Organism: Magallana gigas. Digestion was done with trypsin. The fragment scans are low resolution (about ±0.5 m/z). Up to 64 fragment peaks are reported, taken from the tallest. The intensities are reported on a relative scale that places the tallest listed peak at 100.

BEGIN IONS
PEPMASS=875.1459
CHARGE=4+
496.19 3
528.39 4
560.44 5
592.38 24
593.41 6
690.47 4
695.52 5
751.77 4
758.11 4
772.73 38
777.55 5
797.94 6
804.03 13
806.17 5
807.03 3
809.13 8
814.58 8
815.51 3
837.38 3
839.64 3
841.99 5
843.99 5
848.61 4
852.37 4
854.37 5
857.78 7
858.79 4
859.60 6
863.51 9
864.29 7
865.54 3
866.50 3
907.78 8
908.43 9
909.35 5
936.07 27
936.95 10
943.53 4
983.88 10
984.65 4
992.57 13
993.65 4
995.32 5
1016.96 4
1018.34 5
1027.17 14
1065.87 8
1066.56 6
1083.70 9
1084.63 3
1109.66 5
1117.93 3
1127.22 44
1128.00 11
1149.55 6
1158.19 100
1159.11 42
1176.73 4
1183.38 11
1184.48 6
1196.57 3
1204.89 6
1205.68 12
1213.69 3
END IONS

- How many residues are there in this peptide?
  The peptide is 30 residues long.

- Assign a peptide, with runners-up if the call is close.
  FRC(cam)PEAM(ox)FQPSFLGMESSGIHETSYNSIMK
Confidence: 0.99
Other possibilities: -

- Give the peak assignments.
  y5 = 592.38; y5 13C = 593.41; y21^3 = 772.73; y15^2 = 841.99; y16^2 = 907.78; b7 or b15^2 = 908.43; y17^2 = 936.07; y8 = 943.53; y18^2 = 992.57; y20^2 = 1109.66; y21^2 = 1158.19; b9 = 1183.38; b9 13C = 1184.48